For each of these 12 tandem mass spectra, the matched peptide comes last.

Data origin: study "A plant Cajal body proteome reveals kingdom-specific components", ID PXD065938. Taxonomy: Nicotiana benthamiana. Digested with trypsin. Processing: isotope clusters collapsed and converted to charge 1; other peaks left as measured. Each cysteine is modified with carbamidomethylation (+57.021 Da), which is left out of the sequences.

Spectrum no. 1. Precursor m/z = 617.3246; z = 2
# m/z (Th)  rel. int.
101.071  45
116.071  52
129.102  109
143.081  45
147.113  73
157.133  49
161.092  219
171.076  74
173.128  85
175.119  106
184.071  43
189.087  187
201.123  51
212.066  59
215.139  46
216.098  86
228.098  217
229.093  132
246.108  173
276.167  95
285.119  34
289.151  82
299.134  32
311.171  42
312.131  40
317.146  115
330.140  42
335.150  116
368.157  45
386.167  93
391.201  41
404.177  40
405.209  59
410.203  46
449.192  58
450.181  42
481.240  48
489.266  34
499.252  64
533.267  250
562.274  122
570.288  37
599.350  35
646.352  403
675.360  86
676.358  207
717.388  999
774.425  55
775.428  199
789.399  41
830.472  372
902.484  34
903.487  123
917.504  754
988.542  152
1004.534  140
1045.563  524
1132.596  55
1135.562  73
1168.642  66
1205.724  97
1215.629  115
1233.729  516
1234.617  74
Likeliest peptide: TSGASIAIQETR
Assignment confidence: 0.99
Bonds covered: 11 of 11 | Order not shown by the fragments: none
Fragment assignments: 717.388 [y6] | 917.504 [y8] | 1045.563 [y10] | 646.352 [y5] | 830.472 [y7] | 533.267 [y4] | 161.092 [a2] | 228.098 [b3-H2O] | 189.087 [b2] | 246.108 [b3] | 988.542 [y9] | 317.146 [b4] | 175.119 [y1] | 276.167 [y2] | 386.167 [b5-H2O] | 216.098 [internal-SGA] | 173.128 [internal-SI-CO] | 289.151 [a4] | 171.076 [b2-H2O] | 499.252 [b6-H2O] | 405.209 [y3] | 1132.596 [y11] | 201.123 [internal-SI] | 101.071 [imm. Q] | 404.177 [b5] | 570.288 [b7-H2O] | 299.134 [b4-H2O]

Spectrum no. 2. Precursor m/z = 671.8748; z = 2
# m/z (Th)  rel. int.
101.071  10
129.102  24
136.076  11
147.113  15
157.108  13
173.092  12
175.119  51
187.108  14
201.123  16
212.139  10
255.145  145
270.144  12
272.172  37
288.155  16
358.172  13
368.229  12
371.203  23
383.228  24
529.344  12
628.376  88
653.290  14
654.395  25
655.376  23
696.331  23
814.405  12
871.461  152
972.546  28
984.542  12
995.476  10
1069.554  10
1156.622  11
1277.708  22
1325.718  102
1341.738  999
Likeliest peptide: RVDVNTEVGVVR
Assignment confidence: 0.90
Bonds covered: 4 of 11 | Order not shown by the fragments: R1-D3, V4-E7, V8-V10
Fragment assignments: 175.119 [y1] | 972.546 [y9] | 371.203 [b3] | 157.108 [y1-H2O] | 814.405 [b7] | 529.344 [y5] | 1069.554 [b10]

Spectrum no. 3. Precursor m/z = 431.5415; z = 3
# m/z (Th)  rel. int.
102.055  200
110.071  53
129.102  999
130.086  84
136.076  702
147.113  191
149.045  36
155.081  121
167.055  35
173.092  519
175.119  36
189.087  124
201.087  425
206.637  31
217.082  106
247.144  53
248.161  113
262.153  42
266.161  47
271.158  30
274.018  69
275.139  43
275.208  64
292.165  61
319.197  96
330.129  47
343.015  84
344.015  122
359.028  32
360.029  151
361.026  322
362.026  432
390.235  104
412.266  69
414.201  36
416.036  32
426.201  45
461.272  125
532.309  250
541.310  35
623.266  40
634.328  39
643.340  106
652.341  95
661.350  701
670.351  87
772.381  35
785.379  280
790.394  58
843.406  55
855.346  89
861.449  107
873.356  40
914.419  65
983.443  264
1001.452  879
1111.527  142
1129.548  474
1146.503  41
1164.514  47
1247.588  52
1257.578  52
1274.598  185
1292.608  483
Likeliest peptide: YKSEDEEHKK
Assignment confidence: 0.99
Bonds covered: 9 of 9 | Order not shown by the fragments: none
Fragment assignments: 129.102 [y1-H2O] | 1001.452 [y8] | 136.076 [imm. Y] | 1292.608 [precursor] | 1129.548 [y9] | 785.379 [y6] | 983.443 [y8-H2O] | 102.055 [imm. E] | 147.113 [y1] | 1111.527 [y9-H2O] | 652.341 [y5-H2O] | 670.351 [y5] | 130.086 [y1-NH3] | 412.266 [y3] | 914.419 [y7] | 275.208 [y2] | 292.165 [b2] | 110.071 [imm. H] | 275.139 [b2-NH3] | 262.153 [y4-H2O++] | 1146.503 [b9] | 623.266 [b5] | 541.310 [y4] | 206.637 [y3++] | 271.158 [y4++]

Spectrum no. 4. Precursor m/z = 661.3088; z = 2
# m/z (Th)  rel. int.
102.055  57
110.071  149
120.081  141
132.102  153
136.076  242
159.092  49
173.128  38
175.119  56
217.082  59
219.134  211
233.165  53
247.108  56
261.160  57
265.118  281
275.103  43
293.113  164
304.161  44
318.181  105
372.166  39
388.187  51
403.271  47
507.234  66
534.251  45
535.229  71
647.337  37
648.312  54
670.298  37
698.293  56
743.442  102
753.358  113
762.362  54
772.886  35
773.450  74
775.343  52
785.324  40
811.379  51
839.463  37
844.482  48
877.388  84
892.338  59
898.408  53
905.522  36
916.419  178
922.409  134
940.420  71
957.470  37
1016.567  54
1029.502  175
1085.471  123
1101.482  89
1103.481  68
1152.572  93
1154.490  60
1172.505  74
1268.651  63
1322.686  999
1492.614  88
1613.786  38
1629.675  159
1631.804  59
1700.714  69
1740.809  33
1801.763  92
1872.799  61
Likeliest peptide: EYLYSHFYSL
Assignment confidence: 0.99
Bonds covered: 6 of 9 | Order not shown by the fragments: E1-Y2, S5-F7
Fragment assignments: 265.118 [a2] | 136.076 [imm. Y] | 219.134 [y2] | 916.419 [y7] | 1029.502 [y8] | 293.113 [b2] | 132.102 [y1] | 110.071 [imm. H] | 120.081 [imm. F] | 922.409 [b7-H2O] | 1085.471 [b8-H2O] | 753.358 [y6] | 1172.505 [b9-H2O] | 535.229 [internal-YSHF] | 940.420 [b7] | 1103.481 [b8] | 102.055 [a1] | 648.312 [y5-H2O] | 898.408 [y7-H2O] | 775.343 [b6-H2O] | 388.187 [b3-H2O] | 275.103 [b2-H2O] | 372.166 [internal-SHF]

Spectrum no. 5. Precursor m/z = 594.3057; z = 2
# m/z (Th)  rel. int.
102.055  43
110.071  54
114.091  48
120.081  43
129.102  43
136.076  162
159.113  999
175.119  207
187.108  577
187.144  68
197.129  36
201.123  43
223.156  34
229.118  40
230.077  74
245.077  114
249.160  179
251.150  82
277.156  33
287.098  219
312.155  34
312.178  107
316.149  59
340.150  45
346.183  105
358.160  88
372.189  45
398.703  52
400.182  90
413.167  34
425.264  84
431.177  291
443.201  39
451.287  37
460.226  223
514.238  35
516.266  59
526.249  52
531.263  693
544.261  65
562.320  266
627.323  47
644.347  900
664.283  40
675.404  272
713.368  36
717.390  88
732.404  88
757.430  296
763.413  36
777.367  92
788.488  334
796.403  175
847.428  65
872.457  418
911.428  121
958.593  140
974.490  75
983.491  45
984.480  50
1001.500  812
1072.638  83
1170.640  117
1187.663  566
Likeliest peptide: SVEDILANGNR
Assignment confidence: 0.99
Bonds covered: 8 of 10 | Order not shown by the fragments: S1-V2, G9-N10
Fragment assignments: 159.113 [a2] | 644.347 [y6] | 1001.500 [y9] | 531.263 [y5] | 187.108 [b2] | 872.457 [y8] | 757.430 [y7] | 431.177 [b4] | 460.226 [y4] | 175.119 [y1] | 245.077 [internal-ED] | 346.183 [y3] | 358.160 [internal-EDI] | 544.261 [b5] | 316.149 [b3] | 516.266 [a5] | 526.249 [b5-H2O] | 984.480 [y9-NH3] | 627.323 [y6-NH3] | 340.150 [internal-EDI-H2O] | 983.491 [y9-H2O] | 102.055 [imm. E] | 201.123 [internal-VE-CO] | 229.118 [internal-VE] | 443.201 [y4-NH3] | 514.238 [y5-NH3] | 413.167 [b4-H2O]

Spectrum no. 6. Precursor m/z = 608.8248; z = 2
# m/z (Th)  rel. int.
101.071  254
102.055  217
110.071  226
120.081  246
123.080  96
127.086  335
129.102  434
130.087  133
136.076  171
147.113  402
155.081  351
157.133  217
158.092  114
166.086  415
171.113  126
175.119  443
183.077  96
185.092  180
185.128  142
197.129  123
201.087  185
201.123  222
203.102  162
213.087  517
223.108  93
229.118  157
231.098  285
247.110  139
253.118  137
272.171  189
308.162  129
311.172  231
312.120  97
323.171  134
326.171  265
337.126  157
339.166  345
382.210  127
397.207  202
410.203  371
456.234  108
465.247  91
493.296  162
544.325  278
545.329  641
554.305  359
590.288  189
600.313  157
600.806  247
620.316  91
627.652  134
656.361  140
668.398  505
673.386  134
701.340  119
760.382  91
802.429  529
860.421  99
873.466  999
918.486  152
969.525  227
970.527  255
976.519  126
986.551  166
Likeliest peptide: ETIAEQPTSLK
Assignment confidence: 0.99
Bonds covered: 6 of 10 | Order not shown by the fragments: E1-T2, P7-L10
Fragment assignments: 873.466 [y8] | 545.329 [y5] | 802.429 [y7] | 213.087 [b2-H2O] | 129.102 [y1-H2O] | 147.113 [y1] | 231.098 [b2] | 326.171 [b3-H2O] | 970.527 [y9-NH3 isotope] | 101.071 [imm. Q] | 969.525 [y9-NH3] | 102.055 [a1] | 397.207 [b4-H2O] | 986.551 [y9] | 203.102 [a2] | 600.313 [precursor-NH3++] | 656.361 [y6-NH3] | 673.386 [y6] | 130.087 [y1-NH3]

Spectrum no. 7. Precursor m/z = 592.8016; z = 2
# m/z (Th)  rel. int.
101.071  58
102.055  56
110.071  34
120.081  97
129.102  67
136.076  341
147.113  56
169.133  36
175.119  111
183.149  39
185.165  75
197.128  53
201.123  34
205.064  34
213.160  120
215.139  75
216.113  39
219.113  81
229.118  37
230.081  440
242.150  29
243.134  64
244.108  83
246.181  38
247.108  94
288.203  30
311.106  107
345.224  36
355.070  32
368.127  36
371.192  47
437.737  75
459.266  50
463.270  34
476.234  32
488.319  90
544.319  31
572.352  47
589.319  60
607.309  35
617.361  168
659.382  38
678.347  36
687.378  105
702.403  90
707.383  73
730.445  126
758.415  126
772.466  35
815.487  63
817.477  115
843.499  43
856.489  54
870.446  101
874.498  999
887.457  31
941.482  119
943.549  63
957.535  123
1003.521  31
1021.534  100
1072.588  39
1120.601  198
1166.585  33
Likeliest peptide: YM[+15.9949]GSIESLIR
Assignment confidence: 0.99
Bonds covered: 8 of 9 | Order not shown by the fragments: S7-L8
Fragment assignments: 874.498 [y8] | 136.076 [imm. Y] | 617.361 [y5] | 730.445 [y6] | 957.535 [y9-CH4SO] | 817.477 [y7] | 175.119 [y1] | 311.106 [b2] | 1021.534 [y9] | 247.108 [b2-CH4SO] | 488.319 [y4] | 102.055 [imm. E] | 856.489 [y8-H2O] | 368.127 [b3] | 1003.521 [y9-H2O] | 288.203 [y2]

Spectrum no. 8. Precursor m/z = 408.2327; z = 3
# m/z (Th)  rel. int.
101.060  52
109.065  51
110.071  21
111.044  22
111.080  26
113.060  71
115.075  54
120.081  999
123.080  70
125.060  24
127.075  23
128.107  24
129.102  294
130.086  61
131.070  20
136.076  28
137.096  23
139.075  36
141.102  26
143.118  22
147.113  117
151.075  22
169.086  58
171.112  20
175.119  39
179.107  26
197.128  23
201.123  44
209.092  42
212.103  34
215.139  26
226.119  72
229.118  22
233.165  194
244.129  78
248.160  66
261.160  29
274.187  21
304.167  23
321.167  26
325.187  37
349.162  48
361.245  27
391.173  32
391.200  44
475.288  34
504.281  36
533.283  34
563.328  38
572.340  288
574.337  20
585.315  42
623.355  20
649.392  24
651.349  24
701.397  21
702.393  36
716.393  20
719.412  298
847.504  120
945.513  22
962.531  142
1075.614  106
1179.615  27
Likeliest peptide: FLDKFPNITK
Assignment confidence: 0.99
Bonds covered: 9 of 9 | Order not shown by the fragments: none
Fragment assignments: 120.081 [imm. F] | 719.412 [y6] | 129.102 [y1-H2O] | 572.340 [y5] | 233.165 [a2] | 962.531 [y8] | 847.504 [y7] | 147.113 [y1] | 1075.614 [y9] | 244.129 [b4-NH3++] | 248.160 [y2] | 130.086 [y1-NH3] | 201.123 [internal-LD-CO] | 391.200 [internal-DKF] | 325.187 [internal-PNI] | 504.281 [b4] | 475.288 [y4] | 212.103 [internal-PN] | 261.160 [b2] | 361.245 [y3] | 215.139 [internal-IT] | 651.349 [b5] | 197.128 [internal-IT-H2O] | 229.118 [internal-LD] | 701.397 [y6-H2O] | 623.355 [a5]

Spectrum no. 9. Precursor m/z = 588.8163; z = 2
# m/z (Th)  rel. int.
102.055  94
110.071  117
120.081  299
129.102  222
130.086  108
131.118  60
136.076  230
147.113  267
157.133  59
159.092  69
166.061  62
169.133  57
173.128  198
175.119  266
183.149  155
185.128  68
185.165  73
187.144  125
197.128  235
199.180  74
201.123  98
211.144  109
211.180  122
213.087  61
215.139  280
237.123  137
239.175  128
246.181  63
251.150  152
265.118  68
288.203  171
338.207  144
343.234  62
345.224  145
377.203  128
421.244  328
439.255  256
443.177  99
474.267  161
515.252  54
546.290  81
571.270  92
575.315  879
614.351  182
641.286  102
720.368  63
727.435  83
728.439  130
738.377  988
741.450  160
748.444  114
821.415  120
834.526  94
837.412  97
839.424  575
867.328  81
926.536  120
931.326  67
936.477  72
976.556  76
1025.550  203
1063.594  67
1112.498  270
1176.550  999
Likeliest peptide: [-17.0265]-QILTYTEAVR
Assignment confidence: 0.99
Bonds covered: 6 of 9 | Order not shown by the fragments: Q1-L3, A8-V9
Fragment assignments: 738.377 [y6] | 575.315 [y5] | 839.424 [y7] | 421.244 [b4-H2O] | 175.119 [y1] | 439.255 [b4] | 197.128 [a2] | 136.076 [imm. Y] | 474.267 [y4] | 345.224 [y3] | 338.207 [b3] | 821.415 [y7-H2O] | 102.055 [imm. E] | 720.368 [y6-H2O]

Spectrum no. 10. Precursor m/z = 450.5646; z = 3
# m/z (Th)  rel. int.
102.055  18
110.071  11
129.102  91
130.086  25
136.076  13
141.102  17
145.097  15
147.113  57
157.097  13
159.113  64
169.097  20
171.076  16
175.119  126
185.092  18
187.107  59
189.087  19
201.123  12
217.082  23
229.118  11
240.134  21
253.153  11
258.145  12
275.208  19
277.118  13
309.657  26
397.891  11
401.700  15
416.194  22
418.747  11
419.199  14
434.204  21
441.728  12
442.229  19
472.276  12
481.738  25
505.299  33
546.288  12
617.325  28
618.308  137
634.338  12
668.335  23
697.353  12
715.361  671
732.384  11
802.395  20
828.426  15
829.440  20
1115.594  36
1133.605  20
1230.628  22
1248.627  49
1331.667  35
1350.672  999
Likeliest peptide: TDEKELETEKK
Assignment confidence: 0.90
Bonds covered: 6 of 10 | Order not shown by the fragments: E3-L6, T8-E9
Fragment assignments: 129.102 [y1-H2O] | 147.113 [y1] | 1248.627 [y10] | 1115.594 [y9-H2O] | 505.299 [y4] | 130.086 [y1-NH3] | 217.082 [b2] | 1230.628 [y10-H2O] | 1133.605 [y9] | 189.087 [a2] | 275.208 [y2] | 102.055 [imm. E] | 634.338 [y5] | 253.153 [y4++]

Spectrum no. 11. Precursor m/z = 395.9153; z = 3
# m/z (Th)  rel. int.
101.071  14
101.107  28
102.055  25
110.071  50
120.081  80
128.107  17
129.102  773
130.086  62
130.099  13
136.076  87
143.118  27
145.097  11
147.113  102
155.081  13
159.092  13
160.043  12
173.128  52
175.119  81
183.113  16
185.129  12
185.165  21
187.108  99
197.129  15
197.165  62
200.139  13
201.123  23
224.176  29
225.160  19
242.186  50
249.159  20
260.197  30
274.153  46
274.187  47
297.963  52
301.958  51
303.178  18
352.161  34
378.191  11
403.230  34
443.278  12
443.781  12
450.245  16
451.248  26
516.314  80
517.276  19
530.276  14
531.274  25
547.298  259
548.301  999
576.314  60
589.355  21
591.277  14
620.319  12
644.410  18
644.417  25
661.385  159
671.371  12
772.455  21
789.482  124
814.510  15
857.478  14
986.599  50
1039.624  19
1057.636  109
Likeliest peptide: KATAGLKLEVR
Assignment confidence: 0.90
Bonds covered: 9 of 10 | Order not shown by the fragments: G5-L6
Fragment assignments: 1057.636 [y10] | 175.119 [y1] | 516.314 [y4] | 986.599 [y9] | 274.187 [y2] | 403.230 [y3] | 101.107 [a1] | 102.055 [imm. E] | 1039.624 [y10-H2O] | 644.410 [y5] | 183.113 [b2-NH3] | 814.510 [y7] | 200.139 [b2] | 443.781 [y8++ isotope] | 443.278 [y8++]

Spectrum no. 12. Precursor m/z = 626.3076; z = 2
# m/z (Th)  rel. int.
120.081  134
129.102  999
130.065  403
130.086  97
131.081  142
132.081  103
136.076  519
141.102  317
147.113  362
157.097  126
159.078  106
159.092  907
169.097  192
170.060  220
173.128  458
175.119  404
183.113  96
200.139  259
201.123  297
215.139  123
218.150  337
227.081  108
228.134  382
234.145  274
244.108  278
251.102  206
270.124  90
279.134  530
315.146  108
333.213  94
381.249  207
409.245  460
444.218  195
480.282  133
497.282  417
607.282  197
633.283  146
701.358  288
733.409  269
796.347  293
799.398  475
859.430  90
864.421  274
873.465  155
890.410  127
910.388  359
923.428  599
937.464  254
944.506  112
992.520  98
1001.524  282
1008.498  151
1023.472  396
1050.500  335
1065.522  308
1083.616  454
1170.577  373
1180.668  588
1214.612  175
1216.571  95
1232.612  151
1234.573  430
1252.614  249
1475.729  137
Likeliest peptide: WGAGM[+15.9949]SALEVSK
Assignment confidence: 0.99
Bonds covered: 7 of 11 | Order not shown by the fragments: G4-M5, S6-E9
Fragment assignments: 129.102 [y1-H2O] | 159.092 [imm. W] | 147.113 [y1] | 1065.522 [y11] | 1001.524 [y11-CH4SO] | 244.108 [b2] | 234.145 [y2] | 733.409 [y7] | 937.464 [y9] | 873.465 [y9-CH4SO] | 1008.498 [y10] | 944.506 [y10-CH4SO] | 315.146 [b3] | 130.086 [y1-NH3] | 333.213 [y3]